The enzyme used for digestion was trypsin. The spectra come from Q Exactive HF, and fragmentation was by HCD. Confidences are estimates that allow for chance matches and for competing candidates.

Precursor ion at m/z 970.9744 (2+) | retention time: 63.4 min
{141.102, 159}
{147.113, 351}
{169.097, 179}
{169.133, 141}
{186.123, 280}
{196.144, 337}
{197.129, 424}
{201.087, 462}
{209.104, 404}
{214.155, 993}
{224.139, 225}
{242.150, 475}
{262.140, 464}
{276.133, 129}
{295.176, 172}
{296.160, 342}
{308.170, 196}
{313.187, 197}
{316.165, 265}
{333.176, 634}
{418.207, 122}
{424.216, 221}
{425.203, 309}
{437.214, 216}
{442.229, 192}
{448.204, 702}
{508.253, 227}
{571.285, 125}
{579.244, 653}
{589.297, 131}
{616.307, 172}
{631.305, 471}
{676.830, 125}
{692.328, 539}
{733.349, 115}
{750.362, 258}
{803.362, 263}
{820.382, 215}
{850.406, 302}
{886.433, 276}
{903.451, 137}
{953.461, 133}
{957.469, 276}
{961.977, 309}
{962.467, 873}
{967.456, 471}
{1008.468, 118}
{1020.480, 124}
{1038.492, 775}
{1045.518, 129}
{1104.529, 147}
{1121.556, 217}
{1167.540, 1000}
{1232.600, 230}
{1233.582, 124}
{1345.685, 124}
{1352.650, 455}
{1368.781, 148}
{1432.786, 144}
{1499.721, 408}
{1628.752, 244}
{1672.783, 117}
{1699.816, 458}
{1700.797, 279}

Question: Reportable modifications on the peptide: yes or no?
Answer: Yes (carbamidomethylation on K6).

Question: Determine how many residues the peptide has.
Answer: The peptide is 16 residues long.

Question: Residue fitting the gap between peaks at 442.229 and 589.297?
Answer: Observed 147.068, residue mass 147.068, matched to phenylalanine (F).

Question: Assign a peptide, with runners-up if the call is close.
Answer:
1) QIAEFK[+57.0215]EAFQLMDADK 90%

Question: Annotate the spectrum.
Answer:
147.11  y1
201.09  int(AE)
214.16  a2
224.14  b2-H2O
242.15  b2
262.14  y2
276.13  int(FQ)
295.18  b3-H2O
296.16  b3-NH3
313.19  b3
333.18  y3
424.22  b4-H2O
425.20  b4-NH3
442.23  b4
448.20  y4
571.29  b5-H2O
579.24  y5
589.30  b5
616.31  b10-H2O 2+
676.83  y11 2+
692.33  y6
750.36  y12 2+
803.36  y7-NH3
820.38  y7
850.41  y14 2+
886.43  b7-NH3
903.45  b7
957.47  b8-NH3
961.98  p-H2O 2+
962.47  p-NH3 2+
967.46  y8
1020.48  y9-H2O
1038.49  y9
1104.53  b9-NH3
1121.56  b9
1167.54  y10
1232.60  b10-NH3
1345.69  b11-NH3
1352.65  y11
1499.72  y12
1628.75  y13

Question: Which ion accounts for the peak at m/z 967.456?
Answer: The signal at m/z 967.456 is annotated y8: the last 8 residues (FQLMDADK), charge 1+.

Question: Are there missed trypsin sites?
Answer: Count: 0.

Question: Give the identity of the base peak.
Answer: m/z 1167.540 is labelled y10, which refers to the last 10 residues (EAFQLMDADK), charge 1+.

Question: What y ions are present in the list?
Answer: y1, y2, y3, y4, y5, y6, y7, y8, y9, y10, y11, y12, y13 and y14.